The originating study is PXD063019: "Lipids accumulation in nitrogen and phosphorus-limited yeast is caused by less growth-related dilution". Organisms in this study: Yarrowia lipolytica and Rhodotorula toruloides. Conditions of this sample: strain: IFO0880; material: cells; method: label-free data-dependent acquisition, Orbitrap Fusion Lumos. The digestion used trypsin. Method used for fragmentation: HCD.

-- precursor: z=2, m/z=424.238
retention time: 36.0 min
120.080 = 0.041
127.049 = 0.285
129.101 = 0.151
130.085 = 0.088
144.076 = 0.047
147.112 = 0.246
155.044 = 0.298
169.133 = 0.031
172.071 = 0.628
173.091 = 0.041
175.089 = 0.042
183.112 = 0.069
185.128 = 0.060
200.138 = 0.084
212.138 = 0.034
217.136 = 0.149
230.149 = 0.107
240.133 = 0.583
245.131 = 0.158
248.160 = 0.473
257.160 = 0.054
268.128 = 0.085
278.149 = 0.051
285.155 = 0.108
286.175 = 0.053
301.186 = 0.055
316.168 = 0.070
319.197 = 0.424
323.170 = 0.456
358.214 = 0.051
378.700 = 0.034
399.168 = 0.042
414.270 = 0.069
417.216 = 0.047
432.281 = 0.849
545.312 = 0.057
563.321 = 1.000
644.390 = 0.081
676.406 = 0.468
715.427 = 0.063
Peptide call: GNIMLATK (secure)
Modifications: none | Formula: C36H66N10O11S | Matched intensity: 76% | Bonds covered: 6 of 7 | Precursor neutral mass: 846.461 Da
Fragment annotation: 147.11 [y1]; 248.16 [y2]; 319.20 [y3]; 432.28 [y4]; 563.32 [y5]; 676.41 [y6]; 172.07 [b2]; 285.16 [b3]; 129.10 [y1-18]; 130.09 [y1-17]; 230.15 [y2-18]; 301.19 [y3-18]; 414.27 [y4-18]; 545.31 [y5-18]; 155.04 [b2-17]; 268.13 [b3-17]; 399.17 [b4-17]; 144.08 [a2]; 257.16 [a3]; 173.09 [AT internal]; 185.13 [LA internal]; 217.14 [IM-28 internal]; 245.13 [IM internal]; 286.18 [LAT internal]; 316.17 [MLA internal]; 358.21 [IML internal]; 417.22 [MLAT internal]